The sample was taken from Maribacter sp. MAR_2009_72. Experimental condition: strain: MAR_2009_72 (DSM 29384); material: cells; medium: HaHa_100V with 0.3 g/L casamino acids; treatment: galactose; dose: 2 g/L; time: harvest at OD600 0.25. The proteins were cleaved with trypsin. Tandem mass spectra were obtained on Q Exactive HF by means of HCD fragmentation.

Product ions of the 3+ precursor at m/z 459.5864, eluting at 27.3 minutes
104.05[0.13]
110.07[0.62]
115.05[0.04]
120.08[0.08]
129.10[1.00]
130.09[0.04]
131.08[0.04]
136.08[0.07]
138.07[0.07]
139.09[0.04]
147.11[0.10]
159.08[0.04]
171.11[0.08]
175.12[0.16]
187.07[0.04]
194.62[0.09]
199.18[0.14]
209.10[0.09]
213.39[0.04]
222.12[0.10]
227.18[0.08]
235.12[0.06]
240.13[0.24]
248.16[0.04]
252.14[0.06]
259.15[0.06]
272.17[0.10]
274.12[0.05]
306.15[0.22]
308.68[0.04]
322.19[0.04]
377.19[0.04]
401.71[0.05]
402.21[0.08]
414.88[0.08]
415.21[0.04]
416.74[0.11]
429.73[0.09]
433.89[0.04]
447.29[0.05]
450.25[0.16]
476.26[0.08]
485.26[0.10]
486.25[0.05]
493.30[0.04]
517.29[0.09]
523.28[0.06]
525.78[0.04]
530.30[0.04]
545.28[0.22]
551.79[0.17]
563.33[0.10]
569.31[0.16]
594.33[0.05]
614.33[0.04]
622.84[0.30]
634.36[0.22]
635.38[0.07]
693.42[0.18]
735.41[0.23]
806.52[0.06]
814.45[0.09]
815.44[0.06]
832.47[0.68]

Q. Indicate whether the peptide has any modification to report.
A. Yes, specifically cyclisation to pyroglutamate on the N-terminus.

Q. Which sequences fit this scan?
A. (pyro)-QKPAHPTAIQFR (secure, 99%)

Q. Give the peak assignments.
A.
y1: 175.12
y2: 322.19
y3: 450.25
y4: 563.33
y5: 634.36
y6: 735.41
y7: 832.47
y7²⁺: 416.74
y8²⁺: 485.26
y10²⁺: 569.31
b2: 240.13
b5: 545.28
y7-H2O: 814.45
y7-NH3: 815.44
y8-H2O²⁺: 476.26
b2-H2O: 222.12
a5: 517.29
internal AH: 209.10
internal HP: 235.12
internal PAH: 306.15
imm. H: 110.07
imm. F: 120.08